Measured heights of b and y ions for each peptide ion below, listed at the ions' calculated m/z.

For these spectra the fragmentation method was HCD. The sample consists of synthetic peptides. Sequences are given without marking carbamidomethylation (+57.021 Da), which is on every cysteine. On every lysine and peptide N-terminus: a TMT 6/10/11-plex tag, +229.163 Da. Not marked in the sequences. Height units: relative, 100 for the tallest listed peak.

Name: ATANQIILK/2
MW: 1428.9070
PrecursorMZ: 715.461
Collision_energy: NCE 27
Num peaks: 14
301.207 58 b1
376.276 100 y1
402.255 28 b2
473.292 34 b3
489.360 69 y2
587.335 24 b4
602.444 58 y3
828.478 61 b6
843.586 18 y5
941.562 54 b7
957.629 23 y6
1028.667 20 y7
1054.646 30 b8
1129.714 32 y8

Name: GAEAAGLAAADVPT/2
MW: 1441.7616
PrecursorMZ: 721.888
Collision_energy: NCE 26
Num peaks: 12
217.118 100 y2
316.187 3 y3
487.271 1 b3
558.308 2 b4
629.346 5 b5
686.367 9 b6
799.451 17 b7
870.488 11 b8
941.525 6 b9
1012.562 4 b10
1127.589 24 b11
1226.658 48 b12

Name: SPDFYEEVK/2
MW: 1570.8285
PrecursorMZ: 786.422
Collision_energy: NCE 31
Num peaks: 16
317.202 100 b1
376.276 47 y1
475.344 33 y2
529.282 89 b3
604.387 29 y3
628.324 15 y8++
676.350 13 b4
733.429 20 y4
839.414 12 b5
896.493 22 y5
968.456 19 b6
1043.561 76 y6
1097.499 30 b7
1158.588 4 y7
1196.567 22 b8
1255.641 96 y8

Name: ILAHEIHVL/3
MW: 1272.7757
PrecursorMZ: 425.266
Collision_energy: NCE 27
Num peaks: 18
132.102 6 y1
231.170 12 y2
332.721 11 b4++
343.254 5 b1
368.229 4 y3
374.211 8 y6++
397.242 36 b5++
453.784 25 b6++
456.338 11 b2
481.313 2 y4
522.314 100 b7++
527.375 27 b3
571.848 8 b8++
610.356 6 y5
664.434 3 b4
747.415 2 y6
793.477 9 b5
906.561 25 b6

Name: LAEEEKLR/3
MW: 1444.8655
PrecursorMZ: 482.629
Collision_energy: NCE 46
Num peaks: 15
175.119 100 y1
288.203 12 y2
323.234 9 y3++
343.254 48 b1
387.755 5 y4++
414.291 53 b2
452.277 7 y5++
543.334 52 b3
552.317 8 y7++
579.842 7 b6++
672.377 31 b4
801.419 21 b5
903.546 5 y5
1032.589 4 y6
1103.626 11 y7

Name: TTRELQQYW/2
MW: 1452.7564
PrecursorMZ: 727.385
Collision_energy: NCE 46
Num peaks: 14
205.097 82 y1
331.218 100 b1
359.208 59 b4++
368.160 18 y2
415.750 18 b5++
432.266 82 b2
479.780 45 b6++
543.809 9 b7++
588.367 27 b3
717.409 27 b4
830.493 59 b5
958.552 36 b6
1022.505 5 y7
1086.610 9 b7

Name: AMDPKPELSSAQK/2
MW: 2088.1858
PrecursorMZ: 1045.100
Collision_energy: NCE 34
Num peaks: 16
301.207 4 b1
376.276 6 y1
432.248 3 b2
504.334 3 y2
547.275 46 b3
575.371 2 y3
662.403 3 y4
723.440 2 y9++
749.435 4 y5
771.966 100 y10++
829.480 2 y11++
862.520 3 y6
895.000 2 y12++
1001.585 7 b5
1088.615 16 y8
1542.926 10 y10

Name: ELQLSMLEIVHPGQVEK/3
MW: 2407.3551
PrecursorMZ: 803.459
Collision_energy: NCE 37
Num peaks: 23
359.213 9 b1
376.276 50 y1
443.763 11 y6++
472.297 8 b2
505.318 30 y2
512.293 5 y7++
600.355 18 b3
604.387 17 y3
713.440 15 b4
732.445 11 y4
761.929 3 b11++
789.467 32 y5
800.472 22 b5
804.953 61 y12++
886.520 100 y6
931.512 27 b6
1023.578 8 y7
1025.582 5 y16++
1044.596 15 b7
1122.647 3 y8
1173.639 35 b8
1286.723 15 b9
1385.791 7 b10

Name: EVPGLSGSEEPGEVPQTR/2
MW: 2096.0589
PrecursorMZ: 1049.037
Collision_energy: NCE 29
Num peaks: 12
359.213 38 b1
458.281 100 b2
501.278 25 y4
600.346 25 y5
725.440 12 b5
820.400 25 y16++
883.463 50 y8
1214.610 25 b10
1372.634 12 y13
1497.727 12 b13
1596.795 12 b14
1639.792 88 y16

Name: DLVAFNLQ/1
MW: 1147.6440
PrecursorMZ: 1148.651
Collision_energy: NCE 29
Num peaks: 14
147.076 2 y1
260.160 3 y2
345.197 24 b1
374.203 1 y3
458.281 46 b2
521.272 2 y4
557.350 100 b3
592.309 2 y5
628.387 99 b4
691.377 1 y6
775.455 69 b5
804.461 1 y7
889.498 88 b6
1002.582 72 b7

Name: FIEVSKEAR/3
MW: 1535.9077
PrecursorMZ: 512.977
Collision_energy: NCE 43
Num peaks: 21
175.119 70 y1
246.156 100 y2
366.732 2 y4++
375.199 5 y3
377.239 48 b1
410.248 3 y5++
459.782 13 y6++
490.323 28 b2
524.303 5 y7++
580.845 11 y8++
581.865 12 b6++
619.365 38 b3
646.387 14 b7++
681.905 9 b8++
718.434 8 b4
732.457 1 y4
805.466 4 b5
819.489 4 y5
918.557 3 y6
1047.600 5 y7
1160.684 3 y8

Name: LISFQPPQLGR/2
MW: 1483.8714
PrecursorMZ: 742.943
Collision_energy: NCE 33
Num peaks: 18
175.119 17 y1
232.140 6 y2
343.254 100 b1
345.224 6 y3
456.338 70 b2
473.283 2 y4
543.370 25 b3
570.336 7 y5
667.389 67 y6
690.439 21 b4
795.447 13 y7
818.497 73 b5
915.550 2 b6
942.516 9 y8
1029.548 35 y9
1140.661 3 b8
1142.632 25 y10
1310.767 3 b10

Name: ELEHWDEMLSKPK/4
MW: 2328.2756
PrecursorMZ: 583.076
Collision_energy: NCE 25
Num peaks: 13
369.703 50 b4++
459.313 25 y4++
462.742 25 b5++
473.328 25 y2
515.855 50 y5++
520.256 50 b6++
581.375 25 y6++
584.777 50 b7++
619.659 25 b11+++
645.896 50 y7++
703.410 100 y8++
738.398 50 b4
796.450 50 y9++

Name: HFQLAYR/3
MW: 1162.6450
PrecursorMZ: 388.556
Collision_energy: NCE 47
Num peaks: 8
175.119 61 y1
184.118 13 b1++
338.182 14 y2
367.229 100 b1
409.219 21 y3
514.298 8 b2
522.303 10 y4
650.362 2 y5